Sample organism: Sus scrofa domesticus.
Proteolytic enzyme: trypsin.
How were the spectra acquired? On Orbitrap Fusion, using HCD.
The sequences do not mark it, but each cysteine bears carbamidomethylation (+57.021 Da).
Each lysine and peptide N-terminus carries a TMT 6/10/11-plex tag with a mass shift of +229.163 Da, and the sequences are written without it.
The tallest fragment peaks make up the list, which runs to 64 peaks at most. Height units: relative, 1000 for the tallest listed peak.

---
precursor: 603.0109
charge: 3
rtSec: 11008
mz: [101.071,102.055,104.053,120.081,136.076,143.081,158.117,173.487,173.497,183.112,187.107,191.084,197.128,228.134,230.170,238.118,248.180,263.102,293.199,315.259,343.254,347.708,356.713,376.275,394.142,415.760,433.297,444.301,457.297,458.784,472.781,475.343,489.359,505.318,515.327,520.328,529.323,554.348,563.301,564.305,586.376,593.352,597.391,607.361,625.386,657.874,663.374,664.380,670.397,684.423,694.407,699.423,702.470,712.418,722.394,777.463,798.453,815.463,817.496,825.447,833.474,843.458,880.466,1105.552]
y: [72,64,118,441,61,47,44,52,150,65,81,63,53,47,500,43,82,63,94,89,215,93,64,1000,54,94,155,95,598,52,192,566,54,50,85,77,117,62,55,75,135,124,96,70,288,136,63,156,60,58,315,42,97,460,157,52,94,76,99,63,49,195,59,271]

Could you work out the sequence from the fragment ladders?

The precursor has m/z 603.0109 and charge 3+, which gives a neutral mass of 1806.011 Da.

y series, C-terminal end first, starting from the mass of water plus a proton (19.018):
y1 376.275: +357.257 = K(+229.16)
y2 475.343: +99.068 = V
y4 702.470: +227.127 = perhaps A + R, or L/I + N, or Q + V (order unknown)
y5 817.496: +115.026 = D
From the final y ion to the whole peptide (MH+): 989.52 = residues not identified by this step

For the b series, read from the N-terminus and start from a proton (1.007):
b1 343.254: +342.247 = L/I with the terminal +229.16
b2 457.297: +114.043 = N
b3 554.348: +97.051 = P
b4 625.386: +71.038 = A
b5 712.418: +87.032 = S
b6 843.458: +131.040 = M
b8 1105.552: +262.094 = perhaps D + F, or M + M (order unknown)

b 843.458 plus y 817.496 differs from the neutral mass plus two protons by 147.07 = F

So far the sequence reads LNPASMFD<gap 227.127>VK, with masses in place of the unread parts. Leu and Ile weigh the same, so both are written L.

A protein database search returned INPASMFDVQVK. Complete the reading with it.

VQ weighs 227.127, for the gap of 227.127.
Peptide mass: 1806.012 Da (calculated).

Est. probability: 0.99
Peaks accounted for: Imm-Q (101.07), Imm-M (104.05), Imm-F (120.08), internal VQ (228.13), whole tag (230.17), internal FD (263.10), a1 (315.26), b1 (343.25), y1 (376.28), internal MFD (394.14), b2 (457.30), y2 (475.34), b3 (554.35), y3-NH3 (586.38), a4 (597.39), b4 (625.39), a5 (684.42), b5-H2O (694.41), y4 (702.47), b5 (712.42), a6 (815.46), y5 (817.50), b6-H2O (825.45), b6 (843.46), b8 (1105.55)